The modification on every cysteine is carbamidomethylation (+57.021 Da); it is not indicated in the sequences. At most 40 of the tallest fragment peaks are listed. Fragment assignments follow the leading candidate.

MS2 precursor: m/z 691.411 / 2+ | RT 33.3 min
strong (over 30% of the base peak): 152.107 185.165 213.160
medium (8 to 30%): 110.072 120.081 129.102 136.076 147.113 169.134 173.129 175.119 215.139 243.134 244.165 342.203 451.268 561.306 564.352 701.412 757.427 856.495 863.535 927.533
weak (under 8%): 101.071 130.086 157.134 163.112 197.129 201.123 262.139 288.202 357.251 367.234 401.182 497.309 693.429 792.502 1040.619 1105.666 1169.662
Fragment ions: [(147.113, "y1 +K"), (244.165, "y2 +P"), (357.251, "y3 +L"), (561.306, "y5 +GM(+15.99)"), (757.427, "y6 +K(+68.03)"), (856.495, "y7 +V"), (927.533, "y8 +A"), (1040.619, "y9 +I"), (1169.662, "y10 +E"), (213.160, "b2 +VI"), (342.203, "b3 +E"), (129.102, "y1-H2O"), (130.086, "y1-NH3"), (497.309, "y5-CH4SO"), (693.429, "y6-CH4SO"), (792.502, "y7-CH4SO"), (863.535, "y8-CH4SO"), (1105.666, "y10-CH4SO"), (185.165, "a2"), (367.234, "int(AVK(+68.03))")]
Sequences that fit:
1) VIEIAVK(+68.03)GM(+15.99)LPK, probability 0.99
PTMs: crotonylation on K7 and oxidation on M9
Formula: C64H112N14O17S
Monoisotopic mass: 1380.8051 Da
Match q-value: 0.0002
Source protein: Large ribosomal subunit protein uL13 (rplM, P0AA12)
Protein's organism: Escherichia coli
Measured neutral mass: 1380.807 Da
Residues whose order the peaks leave open: V1-I2, G8-M9

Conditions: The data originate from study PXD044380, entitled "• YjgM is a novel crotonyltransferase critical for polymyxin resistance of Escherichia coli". The sample is from Escherichia coli. Experimental condition: material: whole-cell protein; genotype: wild type; extract: crotonyl-lysine peptide enrichment. The proteins had been digested by trypsin. MS/MS on Q Exactive, fragmentation by HCD.